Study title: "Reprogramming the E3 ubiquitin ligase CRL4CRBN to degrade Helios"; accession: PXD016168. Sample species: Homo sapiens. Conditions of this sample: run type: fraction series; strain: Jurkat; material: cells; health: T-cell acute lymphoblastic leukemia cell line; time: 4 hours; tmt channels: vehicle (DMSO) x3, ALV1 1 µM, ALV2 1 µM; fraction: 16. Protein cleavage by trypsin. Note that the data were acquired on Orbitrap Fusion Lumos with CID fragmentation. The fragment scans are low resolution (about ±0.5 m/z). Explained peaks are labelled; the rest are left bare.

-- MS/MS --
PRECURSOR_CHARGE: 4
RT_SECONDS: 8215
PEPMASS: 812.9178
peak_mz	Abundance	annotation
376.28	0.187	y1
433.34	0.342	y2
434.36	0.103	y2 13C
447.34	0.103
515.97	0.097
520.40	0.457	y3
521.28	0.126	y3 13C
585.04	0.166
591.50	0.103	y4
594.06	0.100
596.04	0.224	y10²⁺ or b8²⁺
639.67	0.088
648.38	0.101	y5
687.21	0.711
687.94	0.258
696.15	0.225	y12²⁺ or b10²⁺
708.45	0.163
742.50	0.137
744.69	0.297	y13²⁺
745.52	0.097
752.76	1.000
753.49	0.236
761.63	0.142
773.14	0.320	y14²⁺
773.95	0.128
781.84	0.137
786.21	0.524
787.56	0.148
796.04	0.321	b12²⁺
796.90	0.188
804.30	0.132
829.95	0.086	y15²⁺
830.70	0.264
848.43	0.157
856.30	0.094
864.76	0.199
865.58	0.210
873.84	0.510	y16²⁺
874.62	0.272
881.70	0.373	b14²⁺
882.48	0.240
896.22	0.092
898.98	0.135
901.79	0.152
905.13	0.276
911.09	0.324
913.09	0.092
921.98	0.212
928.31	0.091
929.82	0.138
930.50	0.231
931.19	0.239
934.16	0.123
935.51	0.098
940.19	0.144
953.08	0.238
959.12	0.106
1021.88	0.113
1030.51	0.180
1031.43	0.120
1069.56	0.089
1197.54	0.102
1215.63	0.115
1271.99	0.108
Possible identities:
#1 [TMT6plex]-IQSETNQC[Carbamidomethyl]SLISNGPSLELGENGASGK[TMT6plex] - 0.99
Mods: a TMT 6/10/11-plex tag on the N-terminus, carbamidomethylation on C8 and a TMT 6/10/11-plex tag on K27
Molecular formula: C129[13C]8H228N36[15N]2O50S
Calculated mass: 3247.6396 Da
Precursor error: +0.8 ppm
Bonds covered: 9 of 26
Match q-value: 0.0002
Protein: AT-rich interactive domain-containing protein 2 (ARID2, Q68CP9)
Organism: Homo sapiens
Observed mass: 3247.642 Da
Order taken from the database: I1-I11, P15-N22